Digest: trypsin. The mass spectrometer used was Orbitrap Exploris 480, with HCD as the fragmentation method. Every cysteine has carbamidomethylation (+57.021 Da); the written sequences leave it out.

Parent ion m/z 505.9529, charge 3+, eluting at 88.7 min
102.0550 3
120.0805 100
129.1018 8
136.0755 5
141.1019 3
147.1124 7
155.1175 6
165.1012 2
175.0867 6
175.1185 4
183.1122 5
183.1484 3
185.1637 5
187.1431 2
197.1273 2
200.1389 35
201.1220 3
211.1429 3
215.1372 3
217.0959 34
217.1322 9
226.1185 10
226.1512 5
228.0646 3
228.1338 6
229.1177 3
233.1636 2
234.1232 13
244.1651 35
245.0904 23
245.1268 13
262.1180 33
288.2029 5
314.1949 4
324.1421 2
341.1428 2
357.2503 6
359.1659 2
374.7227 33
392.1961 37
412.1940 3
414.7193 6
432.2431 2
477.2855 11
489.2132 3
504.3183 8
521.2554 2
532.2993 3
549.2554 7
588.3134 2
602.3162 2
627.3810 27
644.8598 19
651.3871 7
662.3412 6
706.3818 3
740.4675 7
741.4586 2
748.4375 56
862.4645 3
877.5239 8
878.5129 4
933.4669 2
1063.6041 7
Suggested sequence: NLPQWHIPIELR
Estimated probability: 99%
Could also be: none found
Mods: none; Elemental formula: C71H110N20O17; Calculated mass: 1514.8358 Da; Matched intensity: 19%; Bonds covered: 7 of 11; Order taken from the database: N1-L2, P3-Q4, P8-E10
What each peak is:
| m/z | ion |
|---|---|
| 200.1389 | a2 |
| 627.3810 | y5 |
| 644.8598 | y10++ |
| 877.5239 | y7 |
| 740.4675 | y6 |
| 1063.6041 | y8 |
| 228.1338 | b2 |
| 288.2029 | y2 |
| 314.1949 | y5++ |
| 175.1185 | y1 |
| 102.0550 | E immonium |
| 532.2993 | y8++ |
Probable second peptide in the scan: FNPFFIPK [z=2] - y1 147.1124, y2 244.1651, b2 262.1180, y3 357.2503, y4 504.3183, y5 651.3871, y6 748.4375